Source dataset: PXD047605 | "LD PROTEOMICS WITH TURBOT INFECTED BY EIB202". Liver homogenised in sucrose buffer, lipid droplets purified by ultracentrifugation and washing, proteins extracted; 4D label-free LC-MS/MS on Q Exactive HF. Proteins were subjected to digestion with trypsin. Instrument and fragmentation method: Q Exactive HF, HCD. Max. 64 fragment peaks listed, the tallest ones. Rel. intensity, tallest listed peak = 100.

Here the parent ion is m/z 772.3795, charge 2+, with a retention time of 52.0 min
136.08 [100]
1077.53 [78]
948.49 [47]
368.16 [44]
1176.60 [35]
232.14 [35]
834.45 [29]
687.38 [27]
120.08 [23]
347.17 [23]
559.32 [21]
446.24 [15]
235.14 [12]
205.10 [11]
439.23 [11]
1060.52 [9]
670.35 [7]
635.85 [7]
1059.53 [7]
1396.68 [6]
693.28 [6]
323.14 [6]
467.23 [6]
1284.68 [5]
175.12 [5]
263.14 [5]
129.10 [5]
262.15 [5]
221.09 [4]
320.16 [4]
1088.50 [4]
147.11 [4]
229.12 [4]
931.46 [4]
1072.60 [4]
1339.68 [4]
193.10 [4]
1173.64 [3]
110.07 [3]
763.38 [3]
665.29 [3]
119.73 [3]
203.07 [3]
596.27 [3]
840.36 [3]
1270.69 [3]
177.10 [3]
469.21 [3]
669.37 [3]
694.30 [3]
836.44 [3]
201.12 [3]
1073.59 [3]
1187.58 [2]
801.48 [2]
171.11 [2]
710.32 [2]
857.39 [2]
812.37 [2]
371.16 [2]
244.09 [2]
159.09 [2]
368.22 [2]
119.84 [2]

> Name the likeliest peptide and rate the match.
1) FGYVENFQLVDGR: near certain, 99%

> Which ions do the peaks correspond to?
120.08: immonium F | 136.08: immonium Y | 175.12: y1 | 177.10: a2 | 193.10: internal-GY-CO | 201.12: internal-VE-CO | 205.10: b2 | 221.09: internal-GY | 229.12: internal-VE | 232.14: y2 | 235.14: internal-YV-CO | 244.09: internal-EN | 263.14: internal-YV | 320.16: internal-GYV | 347.17: y3 | 368.16: b3 | 439.23: a4 | 446.24: y4 | 467.23: b4 | 559.32: y5 | 596.27: b5 | 669.37: y6-H2O | 670.35: y6-NH3 | 687.38: y6 | 693.28: b6-NH3 | 710.32: b6 | 763.38: prec-H2O²⁺ | 834.45: y7 | 840.36: b7-NH3 | 857.39: b7 | 931.46: y8-NH3 | 948.49: y8 | 1059.53: y9-H2O | 1077.53: y9 | 1176.60: y10 | 1396.68: y12